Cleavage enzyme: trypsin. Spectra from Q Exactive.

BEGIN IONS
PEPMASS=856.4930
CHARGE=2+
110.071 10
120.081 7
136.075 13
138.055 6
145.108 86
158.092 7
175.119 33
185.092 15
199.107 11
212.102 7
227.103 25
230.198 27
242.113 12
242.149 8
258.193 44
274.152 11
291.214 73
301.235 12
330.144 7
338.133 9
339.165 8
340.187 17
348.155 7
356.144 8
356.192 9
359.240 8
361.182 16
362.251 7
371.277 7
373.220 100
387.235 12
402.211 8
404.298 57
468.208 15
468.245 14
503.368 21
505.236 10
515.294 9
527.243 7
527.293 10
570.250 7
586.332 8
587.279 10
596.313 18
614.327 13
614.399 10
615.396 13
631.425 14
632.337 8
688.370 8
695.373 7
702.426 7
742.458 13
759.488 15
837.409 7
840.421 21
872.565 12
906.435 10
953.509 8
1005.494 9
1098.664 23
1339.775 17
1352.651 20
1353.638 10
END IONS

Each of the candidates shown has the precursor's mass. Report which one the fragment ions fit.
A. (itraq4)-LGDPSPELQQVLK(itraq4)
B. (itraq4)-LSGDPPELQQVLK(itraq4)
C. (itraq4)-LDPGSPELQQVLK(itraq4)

C, that is, (itraq4)-LDPGSPELQQVLK(itraq4). Matched b and y fragment ions: 12 for A, 11 for B and 14 for C.

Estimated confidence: 99%
Fragment assignments:
- 373.220: b2
- 145.108: intact tag
- 291.214: y1
- 404.298: y2
- 258.193: b1
- 230.198: a1
- 227.103: int(PE)
- 1098.664: y8
- 503.368: y3
- 840.421: b7
- 596.313: b5-H2O
- 340.187: int(PEL)
- 1339.775: y11
- 759.488: y5
- 185.092: int(SP)
- 468.208: int(PGSPE)
- 468.245: int(PELQ)
- 631.425: y4
- 742.458: y5-NH3
- 614.327: b5
- 872.565: y6
- 242.113: int(PGS)
- 199.107: int(PE-CO)
- 527.293: b4
- 614.399: y4-NH3
- 356.192: int(QQV)
- 953.509: b8
- 586.332: a5
- 339.165: int(PGSP)
- 242.149: int(LQ)
- 695.373: int(PELQQV)